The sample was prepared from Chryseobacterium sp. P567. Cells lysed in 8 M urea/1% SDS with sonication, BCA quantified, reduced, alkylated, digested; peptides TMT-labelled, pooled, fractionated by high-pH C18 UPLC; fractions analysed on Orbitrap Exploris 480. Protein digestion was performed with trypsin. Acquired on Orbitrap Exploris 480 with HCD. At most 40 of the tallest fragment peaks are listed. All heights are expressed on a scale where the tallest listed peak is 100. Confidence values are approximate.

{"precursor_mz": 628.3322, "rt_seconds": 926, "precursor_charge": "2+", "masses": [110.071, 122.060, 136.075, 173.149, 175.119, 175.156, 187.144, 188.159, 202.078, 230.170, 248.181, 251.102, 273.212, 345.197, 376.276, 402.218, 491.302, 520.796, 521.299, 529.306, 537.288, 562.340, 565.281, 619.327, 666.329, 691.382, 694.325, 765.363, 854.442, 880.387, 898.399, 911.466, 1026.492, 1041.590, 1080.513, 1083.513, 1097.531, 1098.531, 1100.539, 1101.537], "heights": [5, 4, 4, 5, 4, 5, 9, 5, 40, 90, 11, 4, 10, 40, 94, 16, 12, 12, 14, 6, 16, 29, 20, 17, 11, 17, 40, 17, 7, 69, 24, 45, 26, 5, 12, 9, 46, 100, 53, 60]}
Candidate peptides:
- (tmt)-DGYEADK(tmt) (confidence 99%)
Chemical formula: C49[13C]8H88N10[15N]2O19 | Theoretical neutral mass: 1254.6498 Da | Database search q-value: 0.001 | Measured neutral mass: 1254.650 Da
Fragment assignments:
376.276,y1
491.302,y2
562.340,y3
691.382,y4
854.442,y5
911.466,y6
345.197,b1
402.218,b2
565.281,b3
694.325,b4
765.363,b5
880.387,b6
537.288,a3
666.329,a4
619.327,parent-18(2+)
136.075,imm(Y)
230.170,tag ion